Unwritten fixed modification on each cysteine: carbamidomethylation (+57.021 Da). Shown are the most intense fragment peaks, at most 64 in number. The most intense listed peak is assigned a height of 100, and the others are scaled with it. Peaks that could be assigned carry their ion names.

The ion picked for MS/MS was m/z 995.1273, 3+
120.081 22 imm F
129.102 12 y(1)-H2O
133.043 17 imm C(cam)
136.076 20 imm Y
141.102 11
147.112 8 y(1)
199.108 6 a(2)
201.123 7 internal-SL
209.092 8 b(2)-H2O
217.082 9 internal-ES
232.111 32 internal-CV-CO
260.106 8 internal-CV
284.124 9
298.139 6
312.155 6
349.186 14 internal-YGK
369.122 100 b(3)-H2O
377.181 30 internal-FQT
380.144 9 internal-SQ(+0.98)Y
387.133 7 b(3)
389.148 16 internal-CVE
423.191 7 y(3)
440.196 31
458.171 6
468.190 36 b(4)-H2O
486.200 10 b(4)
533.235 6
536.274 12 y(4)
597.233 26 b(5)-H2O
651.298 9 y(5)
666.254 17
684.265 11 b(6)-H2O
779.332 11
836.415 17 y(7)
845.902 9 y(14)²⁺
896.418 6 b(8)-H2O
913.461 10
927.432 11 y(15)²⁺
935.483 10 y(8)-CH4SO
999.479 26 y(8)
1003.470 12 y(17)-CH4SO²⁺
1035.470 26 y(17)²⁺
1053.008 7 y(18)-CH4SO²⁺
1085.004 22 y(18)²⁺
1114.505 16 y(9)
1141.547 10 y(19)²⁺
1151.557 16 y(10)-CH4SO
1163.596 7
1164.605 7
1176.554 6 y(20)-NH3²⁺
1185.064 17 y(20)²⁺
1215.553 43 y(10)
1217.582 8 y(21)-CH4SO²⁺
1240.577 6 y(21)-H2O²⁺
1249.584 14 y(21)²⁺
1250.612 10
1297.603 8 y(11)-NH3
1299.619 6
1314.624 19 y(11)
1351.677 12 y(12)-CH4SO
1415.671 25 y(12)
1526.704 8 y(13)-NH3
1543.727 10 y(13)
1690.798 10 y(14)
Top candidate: EPCVESLVSQ(+0.98)YFQTVTDYGKDLM(+15.99)EK, probable
Theoretical neutral mass: 2982.3515 Da; Error: +2.9 ppm; Cleavages seen: 19 of 24; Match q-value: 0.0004; Protein match: Apolipoprotein A-II (APOA2, P02652); Organism: Homo sapiens; Observed mass: 2982.360 Da; Order not shown by the fragments: E1-C3, S9-Q10, G19-K20, M23-E24

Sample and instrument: The sample analysed here came from Homo sapiens. The sample: material: right atrium biopsy; clinical group: mitral valve regurgitation; fraction: 4. Proteolytic enzyme: trypsin. Which instrument and fragmentation? Q Exactive and HCD.